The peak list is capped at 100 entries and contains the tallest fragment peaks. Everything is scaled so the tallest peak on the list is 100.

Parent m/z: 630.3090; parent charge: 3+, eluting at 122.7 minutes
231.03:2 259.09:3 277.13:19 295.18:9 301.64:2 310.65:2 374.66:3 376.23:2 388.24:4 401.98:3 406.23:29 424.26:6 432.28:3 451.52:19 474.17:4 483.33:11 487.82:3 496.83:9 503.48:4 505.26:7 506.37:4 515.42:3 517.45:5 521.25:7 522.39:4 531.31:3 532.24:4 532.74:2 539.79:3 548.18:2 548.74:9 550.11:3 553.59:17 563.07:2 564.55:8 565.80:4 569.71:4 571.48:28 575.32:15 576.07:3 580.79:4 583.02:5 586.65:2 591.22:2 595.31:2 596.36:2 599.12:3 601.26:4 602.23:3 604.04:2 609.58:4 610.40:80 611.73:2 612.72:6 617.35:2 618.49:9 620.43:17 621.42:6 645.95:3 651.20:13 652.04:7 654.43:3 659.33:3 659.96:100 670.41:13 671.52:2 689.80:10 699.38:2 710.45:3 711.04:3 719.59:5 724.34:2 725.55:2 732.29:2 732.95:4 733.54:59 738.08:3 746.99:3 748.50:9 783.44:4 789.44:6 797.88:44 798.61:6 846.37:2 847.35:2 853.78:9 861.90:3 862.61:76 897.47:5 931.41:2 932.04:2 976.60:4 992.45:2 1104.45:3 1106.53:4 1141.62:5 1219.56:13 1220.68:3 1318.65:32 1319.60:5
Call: (+304.21)-ESVQDENLVFEEF
Posterior probability: 0.99
Mods: a TMTpro tag on the N-terminus | Chemical formula: C78[13C]7H126N16[15N]2O30 | Monoisotopic mass: 1887.9063 Da | Precursor mass error: -0.6 ppm | Cleavages seen: 10 of 12 | Organism: Mus musculus | Measured neutral mass: 1887.905 Da | Specificity: one end was not made by the enzyme | Stretches of unproven order: E1-S2, D5-E6
Ion assignments: 277.13 is y(2)-H2O, 295.18 is y(2), 406.23 is y(3)-H2O or a(1), 424.26 is y(3), 496.83 is b(6)(2+), 521.25 is b(2), 553.59 is b(7)(2+), 571.48 is y(4) or y(9)(2+), 610.40 is b(8)(2+), 620.43 is b(3), 621.42 is b(3) iso1, 659.96 is b(9)(2+), 670.41 is y(5), 671.52 is y(5) iso1, 733.54 is b(10)(2+), 748.50 is b(4), 783.44 is y(6), 797.88 is b(11)(2+), 862.61 is b(12)(2+), 897.47 is y(7), 992.45 is b(6), 1106.53 is b(7), 1141.62 is y(9), 1219.56 is b(8), 1220.68 is b(8) iso1, 1318.65 is b(9), 1319.60 is b(9) iso1

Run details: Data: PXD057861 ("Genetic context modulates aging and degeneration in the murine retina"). This sample is of Mus musculus origin. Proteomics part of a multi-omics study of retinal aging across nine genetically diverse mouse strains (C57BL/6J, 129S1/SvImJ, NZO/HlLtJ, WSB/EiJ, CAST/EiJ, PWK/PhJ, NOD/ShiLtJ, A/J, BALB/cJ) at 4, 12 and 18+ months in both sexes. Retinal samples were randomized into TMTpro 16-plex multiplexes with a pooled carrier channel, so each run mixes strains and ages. Conditions of this sample: material: retina; mixed conditions: nine mouse strains at 4, 12 and 18 months, both sexes, plus pooled carrier channel. The digesting enzyme was trypsin. Instrument: Orbitrap Eclipse (fragmentation by CID). Fragments were measured at unit resolution, so match them within 0.5 m/z.